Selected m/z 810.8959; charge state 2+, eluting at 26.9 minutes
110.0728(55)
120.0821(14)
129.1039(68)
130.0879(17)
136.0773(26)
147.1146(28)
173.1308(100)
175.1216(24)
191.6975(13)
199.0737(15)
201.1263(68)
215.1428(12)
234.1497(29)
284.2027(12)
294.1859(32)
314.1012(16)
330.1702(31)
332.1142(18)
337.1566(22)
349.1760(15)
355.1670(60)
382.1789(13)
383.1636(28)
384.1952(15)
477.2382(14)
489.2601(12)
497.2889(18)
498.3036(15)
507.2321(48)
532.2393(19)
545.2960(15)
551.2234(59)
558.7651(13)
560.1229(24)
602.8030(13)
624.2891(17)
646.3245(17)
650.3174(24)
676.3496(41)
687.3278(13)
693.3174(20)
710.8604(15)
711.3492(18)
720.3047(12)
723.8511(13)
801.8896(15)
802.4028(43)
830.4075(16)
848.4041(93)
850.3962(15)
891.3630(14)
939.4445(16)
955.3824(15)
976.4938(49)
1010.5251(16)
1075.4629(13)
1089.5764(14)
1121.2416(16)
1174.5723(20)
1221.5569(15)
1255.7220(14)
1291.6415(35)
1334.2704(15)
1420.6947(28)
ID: SLESDLKGDTSGHFK (0.99)
Modifications: none
Molecular formula: C69H109N19O26
Calculated mass: 1619.7791 Da
Share of listed intensity explained: 52%
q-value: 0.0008
Residues whose order the peaks leave open: S1-L2, G8-D9, T10-H13
Labelled peaks: {"110.0728": "imm. H", "120.0821": "imm. F", "129.1039": "y1-18", "130.0879": "y1-17", "147.1146": "y1", "173.1308": "a2", "201.1263": "b2", "294.1859": "y2", "314.1012": "int(ESD-18)", "330.1702": "b3", "332.1142": "int(ESD)", "532.2393": "b5", "545.2960": "y10^2", "558.7651": "b11-17^2", "602.8030": "y11^2", "646.3245": "y12^2", "676.3496": "y6", "801.8896": "precursor-18^2", "802.4028": "precursor-17^2", "848.4041": "y8", "976.4938": "y9", "1089.5764": "y10", "1291.6415": "y12", "1420.6947": "y13"}

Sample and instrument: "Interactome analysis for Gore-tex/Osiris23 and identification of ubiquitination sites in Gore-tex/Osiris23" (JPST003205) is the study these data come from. Species of origin: Drosophila melanogaster. S2 cells transfected with HA- or Flag-tagged Gox; RIPA lysis; immunoprecipitation with antibody magnetic beads; digestion; nanoLC C18 with LTQ-Orbitrap Velos Pro (CID, experiment 1) or Orbitrap Eclipse with Aurora column (HCD, experiments 2-3), data-dependent. The sample: strain: Schneider 2 (S2) cells; material: cultured cells; medium: Sf-900II serum-free medium. The digesting enzyme was trypsin.